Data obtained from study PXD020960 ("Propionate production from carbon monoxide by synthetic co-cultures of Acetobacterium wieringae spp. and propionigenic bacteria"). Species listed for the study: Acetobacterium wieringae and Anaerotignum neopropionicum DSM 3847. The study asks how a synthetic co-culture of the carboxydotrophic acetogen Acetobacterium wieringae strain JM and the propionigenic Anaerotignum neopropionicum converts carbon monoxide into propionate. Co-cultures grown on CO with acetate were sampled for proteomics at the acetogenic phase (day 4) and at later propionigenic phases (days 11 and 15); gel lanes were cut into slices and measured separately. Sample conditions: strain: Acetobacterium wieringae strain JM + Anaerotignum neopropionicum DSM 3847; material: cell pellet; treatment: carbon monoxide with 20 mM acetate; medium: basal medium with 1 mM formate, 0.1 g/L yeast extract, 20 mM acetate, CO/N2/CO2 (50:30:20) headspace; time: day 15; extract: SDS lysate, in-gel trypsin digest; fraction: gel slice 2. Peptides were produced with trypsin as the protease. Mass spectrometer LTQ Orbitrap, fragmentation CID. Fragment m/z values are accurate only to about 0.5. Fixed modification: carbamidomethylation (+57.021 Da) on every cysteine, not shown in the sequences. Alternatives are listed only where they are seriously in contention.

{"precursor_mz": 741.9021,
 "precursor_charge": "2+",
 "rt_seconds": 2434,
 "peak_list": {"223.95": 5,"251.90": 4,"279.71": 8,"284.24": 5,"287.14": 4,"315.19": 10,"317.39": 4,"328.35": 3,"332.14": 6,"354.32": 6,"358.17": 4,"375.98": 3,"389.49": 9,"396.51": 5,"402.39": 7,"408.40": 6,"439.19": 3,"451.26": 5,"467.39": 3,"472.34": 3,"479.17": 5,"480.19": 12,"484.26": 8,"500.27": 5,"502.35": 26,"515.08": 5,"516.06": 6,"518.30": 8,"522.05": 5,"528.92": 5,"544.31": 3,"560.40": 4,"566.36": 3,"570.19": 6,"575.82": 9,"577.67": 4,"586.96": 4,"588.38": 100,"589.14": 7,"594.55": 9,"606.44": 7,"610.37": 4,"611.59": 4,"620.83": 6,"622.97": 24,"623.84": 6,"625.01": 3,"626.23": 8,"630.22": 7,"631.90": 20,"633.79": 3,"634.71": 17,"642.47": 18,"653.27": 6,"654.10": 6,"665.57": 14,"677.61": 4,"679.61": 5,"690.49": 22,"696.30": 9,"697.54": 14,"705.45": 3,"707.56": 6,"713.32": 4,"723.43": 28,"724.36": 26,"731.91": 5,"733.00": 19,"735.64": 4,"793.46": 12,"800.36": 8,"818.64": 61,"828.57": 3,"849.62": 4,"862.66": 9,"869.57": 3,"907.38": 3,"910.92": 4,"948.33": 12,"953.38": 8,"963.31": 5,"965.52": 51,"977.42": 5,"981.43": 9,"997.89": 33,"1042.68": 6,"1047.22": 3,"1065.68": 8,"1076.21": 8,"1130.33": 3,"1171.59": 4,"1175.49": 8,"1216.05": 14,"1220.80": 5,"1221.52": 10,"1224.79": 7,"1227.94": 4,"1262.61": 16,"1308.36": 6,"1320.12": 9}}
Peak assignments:
  389.49 y3 +LTR
  502.35 y4 +L
  690.49 y6 +ST
  818.64 y7 +Q
  965.52 y8 +F
  588.38 y10^2+ +PL
  1262.61 y11 +S
  631.90 y11^2+
  518.30 b5
  665.57 b6 +F
  793.46 b7 +Q
  981.43 b9 +ST
  622.97 y11-18^2+
  500.27 b5-18
  733.00 p-18^2+
Putative IDs:
#1 YGSPLFQSTLLTR (0.99)
Elemental formula: C68H107N17O20
Cleavages seen: 7 of 12
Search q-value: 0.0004
Observed mass: 1481.790 Da
Order taken from the database: Y1-G2, P4-L5, S8-T9, L11-R13